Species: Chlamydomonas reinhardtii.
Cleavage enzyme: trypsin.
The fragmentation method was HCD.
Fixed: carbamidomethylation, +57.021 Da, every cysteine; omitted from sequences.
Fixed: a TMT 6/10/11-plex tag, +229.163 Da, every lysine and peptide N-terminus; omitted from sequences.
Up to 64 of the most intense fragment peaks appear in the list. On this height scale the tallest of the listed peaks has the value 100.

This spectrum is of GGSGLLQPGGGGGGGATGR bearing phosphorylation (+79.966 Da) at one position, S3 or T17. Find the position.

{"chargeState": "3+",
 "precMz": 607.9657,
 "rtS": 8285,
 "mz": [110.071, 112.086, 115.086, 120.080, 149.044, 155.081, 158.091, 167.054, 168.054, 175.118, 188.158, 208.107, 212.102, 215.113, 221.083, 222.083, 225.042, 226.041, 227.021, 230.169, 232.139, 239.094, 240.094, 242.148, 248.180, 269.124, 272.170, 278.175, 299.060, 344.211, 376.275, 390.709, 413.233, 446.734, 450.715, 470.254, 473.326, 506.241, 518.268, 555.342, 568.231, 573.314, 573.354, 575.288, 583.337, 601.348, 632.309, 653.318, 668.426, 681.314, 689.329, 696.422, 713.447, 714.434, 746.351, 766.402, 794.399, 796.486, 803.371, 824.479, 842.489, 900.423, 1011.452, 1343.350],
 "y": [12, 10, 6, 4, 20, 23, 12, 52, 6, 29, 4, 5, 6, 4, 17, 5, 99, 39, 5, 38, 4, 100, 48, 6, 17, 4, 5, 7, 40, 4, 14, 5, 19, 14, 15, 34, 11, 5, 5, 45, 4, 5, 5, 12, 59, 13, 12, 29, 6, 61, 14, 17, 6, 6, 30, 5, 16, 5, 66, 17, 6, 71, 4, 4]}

Answer: S3 (GGS(+79.97)GLLQPGGGGGGGATGR). The site that agrees with b5 at 681.314, y11 at 803.371 and y12 at 900.423 is S3 and not T17.

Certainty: secure
Assignments:
  900.42 y12
  803.37 y11
  681.31 b5
  583.34 b5-H3PO4
  230.17 intact tag
  470.25 b4-H3PO4
  746.35 y10
  175.12 y1
  653.32 a5
  155.08 PG internal
  413.23 b3-H3PO4
  824.48 b7-H3PO4
  696.42 b6-H3PO4
  794.40 b6
  450.72 y12++
  689.33 y9
  632.31 y8
  575.29 y7
  158.09 y1-NH3
  112.09 imm. R-NH3
  242.15 LQ internal
  212.10 PGG internal
  518.27 y6
  766.40 a6
  269.12 PGGG internal
  215.11 y2-NH3
  568.23 b4
  344.21 b2
  1011.45 y13-NH3
  232.14 y2